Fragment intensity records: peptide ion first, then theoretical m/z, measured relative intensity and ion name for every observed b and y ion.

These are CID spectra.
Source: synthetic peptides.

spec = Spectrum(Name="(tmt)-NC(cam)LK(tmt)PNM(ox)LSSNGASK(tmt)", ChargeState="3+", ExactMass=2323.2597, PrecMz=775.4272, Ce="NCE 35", peaks={463.308: (40.0, "y2"), 487.797: (100.0, "b4++"), 504.244: (20.0, "b2"), 591.366: (40.0, "y4"), 593.344: (40.0, "b6++"), 666.862: (20.0, "b7++"), 675.848: (40.0, "y11++"), 705.409: (20.0, "y5"), 723.404: (40.0, "b8++"), 766.920: (20.0, "b9++"), 792.441: (40.0, "y6"), 867.458: (20.0, "b11++"), 879.473: (60.0, "y7"), 931.487: (20.0, "b13++"), 974.586: (40.0, "b4")})

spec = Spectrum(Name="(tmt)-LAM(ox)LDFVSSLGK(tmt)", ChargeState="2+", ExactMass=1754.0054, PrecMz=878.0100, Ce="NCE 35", peaks={343.254: (22.2, "b1"), 414.291: (22.2, "b2"), 433.297: (33.3, "y2"), 546.381: (11.1, "y3"), 633.413: (22.2, "y4"), 720.445: (44.4, "y5"), 789.438: (44.4, "b5"), 819.514: (22.2, "y6"), 936.506: (11.1, "b6"), 966.582: (100.0, "y7"), 1035.575: (22.2, "b7"), 1081.609: (22.2, "y8"), 1194.693: (22.2, "y9"), 1412.766: (11.1, "y11")})

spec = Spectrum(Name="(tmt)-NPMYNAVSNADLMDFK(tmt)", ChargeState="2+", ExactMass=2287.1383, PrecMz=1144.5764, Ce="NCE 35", peaks={344.213: (21.0, "b1"), 376.276: (13.0, "y1"), 441.266: (6.0, "b2"), 523.344: (100.0, "y2"), 572.306: (18.0, "b3"), 638.371: (20.0, "y3"), 735.370: (24.0, "b4"), 769.412: (17.0, "y4"), 849.413: (42.0, "b5"), 882.496: (87.0, "y5"), 920.450: (51.0, "b6"), 972.974: (11.0, "y15++"), 997.523: (23.0, "y6"), 1019.518: (79.0, "b7"), 1068.560: (19.0, "y7"), 1106.550: (19.0, "b8"), 1182.603: (18.0, "y8"), 1220.593: (15.0, "b9"), 1269.635: (89.0, "y9"), 1291.630: (15.0, "b10"), 1368.703: (28.0, "y10"), 1406.657: (58.0, "b11"), 1439.740: (24.0, "y11"), 1519.741: (12.0, "b12"), 1553.783: (25.0, "y12"), 1650.782: (12.0, "b13"), 1716.846: (17.0, "y13"), 1765.809: (54.0, "b14"), 1847.887: (3.0, "y14"), 1912.877: (6.0, "b15"), 1944.940: (33.0, "y15")})

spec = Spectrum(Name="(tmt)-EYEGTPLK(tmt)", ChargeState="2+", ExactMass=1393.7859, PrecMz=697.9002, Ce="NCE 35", peaks={359.213: (36.0, "b1"), 376.276: (35.0, "y1"), 489.360: (4.0, "y2"), 522.276: (21.0, "b2"), 586.413: (100.0, "y3"), 651.319: (56.0, "b3"), 687.460: (12.0, "y4"), 708.340: (15.0, "b4"), 744.482: (53.0, "y5"), 809.388: (60.0, "b5"), 873.524: (21.0, "y6"), 906.441: (2.0, "b6"), 1019.525: (18.0, "b7"), 1036.588: (44.0, "y7")})